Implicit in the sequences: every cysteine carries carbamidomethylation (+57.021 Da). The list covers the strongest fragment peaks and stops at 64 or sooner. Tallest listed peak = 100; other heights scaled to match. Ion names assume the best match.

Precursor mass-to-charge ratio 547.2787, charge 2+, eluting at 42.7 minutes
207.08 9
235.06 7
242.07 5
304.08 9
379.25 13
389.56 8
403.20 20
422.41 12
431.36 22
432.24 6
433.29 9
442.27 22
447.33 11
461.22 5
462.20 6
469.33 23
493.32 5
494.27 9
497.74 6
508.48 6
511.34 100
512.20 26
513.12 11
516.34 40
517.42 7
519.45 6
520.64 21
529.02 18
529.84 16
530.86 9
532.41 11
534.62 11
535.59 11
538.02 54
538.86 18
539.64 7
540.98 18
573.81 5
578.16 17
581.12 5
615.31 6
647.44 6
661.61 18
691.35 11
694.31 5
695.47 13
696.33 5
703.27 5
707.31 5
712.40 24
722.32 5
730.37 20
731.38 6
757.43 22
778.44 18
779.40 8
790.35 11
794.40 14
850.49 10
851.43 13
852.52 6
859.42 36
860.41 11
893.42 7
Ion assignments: 207.08 -> a2 | 235.06 -> b2 | 304.08 -> y2 | 403.20 -> y3 | 461.22 -> b4-H2O | 516.34 -> y4 | 517.42 -> y4 isotope | 538.02 -> p-H2O^2+ | 578.16 -> b5 | 615.31 -> y5 | 691.35 -> b6 | 712.40 -> y6-H2O | 730.37 -> y6 | 731.38 -> y6 isotope | 790.35 -> b7 | 859.42 -> y7 | 860.41 -> y7 isotope
Possible sequences:
  AYEDVLVER - 0.99
Modified residues: none; Elemental formula: C48H76N12O17; Calculated monoisotopic mass: 1092.5451 Da; Error: -2.1 ppm; Matched intensity: 32%; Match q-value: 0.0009; Precursor neutral mass: 1092.543 Da; Order taken from the database: A1-Y2, E8-R9

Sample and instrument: Digest: trypsin. Peptide fragmentation: CID. The fragment scans are low resolution (about ±0.5 m/z).